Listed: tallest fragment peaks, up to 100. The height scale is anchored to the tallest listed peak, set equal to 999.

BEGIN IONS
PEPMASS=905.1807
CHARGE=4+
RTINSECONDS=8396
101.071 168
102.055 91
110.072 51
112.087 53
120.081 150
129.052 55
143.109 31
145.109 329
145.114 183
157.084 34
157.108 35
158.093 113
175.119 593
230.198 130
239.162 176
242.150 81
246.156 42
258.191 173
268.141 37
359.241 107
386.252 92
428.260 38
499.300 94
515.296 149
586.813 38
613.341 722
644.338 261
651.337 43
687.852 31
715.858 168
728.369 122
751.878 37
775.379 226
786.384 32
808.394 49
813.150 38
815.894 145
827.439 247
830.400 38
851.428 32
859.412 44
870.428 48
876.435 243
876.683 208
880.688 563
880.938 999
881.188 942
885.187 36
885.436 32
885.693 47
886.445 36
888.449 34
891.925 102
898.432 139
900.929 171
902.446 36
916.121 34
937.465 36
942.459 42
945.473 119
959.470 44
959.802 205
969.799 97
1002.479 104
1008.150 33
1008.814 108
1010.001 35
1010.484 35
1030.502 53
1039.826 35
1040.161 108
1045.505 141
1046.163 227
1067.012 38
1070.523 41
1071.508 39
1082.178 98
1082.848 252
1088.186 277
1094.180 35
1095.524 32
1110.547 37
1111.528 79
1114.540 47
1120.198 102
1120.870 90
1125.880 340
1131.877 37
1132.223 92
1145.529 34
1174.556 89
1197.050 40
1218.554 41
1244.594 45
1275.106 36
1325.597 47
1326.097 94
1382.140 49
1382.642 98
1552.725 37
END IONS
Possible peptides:
1. [+144.1021]-LQEEMLQREEAESTLQSFRQDVDNAS[+79.9663]LAR | 0.99
Mods: an iTRAQ 4-plex tag on the N-terminus and phosphorylation on S26 | Formula: C144[13C]3H242N44[15N]O57PS | Error: -0.4 ppm | Bonds covered: 17 of 28 | Taxon: Mus musculus | Residues the ladder does not order: Q7-R8, A11-E12, T14-Q16, S17-D21, V22-D23, N24-S26
Peak labels: 175.119 y1, 246.156 y2, 359.241 y3, 258.191 b1, 386.252 b2, 515.296 b3, 644.338 b4, 775.379 b5, 888.449 b6, 586.813 b8²⁺, 651.337 b9²⁺, 715.858 b10²⁺, 815.894 b12²⁺, 859.412 b13²⁺, 1030.502 b16²⁺, 898.432 b21³⁺, 969.799 b23³⁺, 157.108 y1-H2O, 158.093 y1-NH3, 428.260 y4-H3PO4, 499.300 y5-H3PO4, 613.341 y6-H3PO4, 728.369 y7-H3PO4, 827.439 y8-H3PO4, 942.459 y9-H3PO4, 1070.523 y10-H3PO4, 851.428 y15-H3PO4²⁺, 891.925 y15-NH3²⁺, 945.473 y17-H3PO4²⁺, 1010.001 y18-H3PO4²⁺, 1045.505 y19-H3PO4²⁺, 1174.556 y21-H3PO4²⁺, 230.198 a1, 880.688 parent-H3PO4⁴⁺, 900.929 parent-NH3⁴⁺, 242.150 int LQ, 101.071 imm. Q, 102.055 imm. E, 112.087 imm. R-NH3, 120.081 imm. F, 145.109 tag ion, 880.938 parent-H3PO4⁴⁺ iso1, 881.188 parent-H3PO4⁴⁺ iso2

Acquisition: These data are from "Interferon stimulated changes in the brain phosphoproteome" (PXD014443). The specimen is from Mus musculus. Conditions of this sample: material: primary astrocytes; extract: singly phosphorylated peptides; fraction: 2. Digestion of the proteins employed trypsin. For these measurements the instrument was Q Exactive.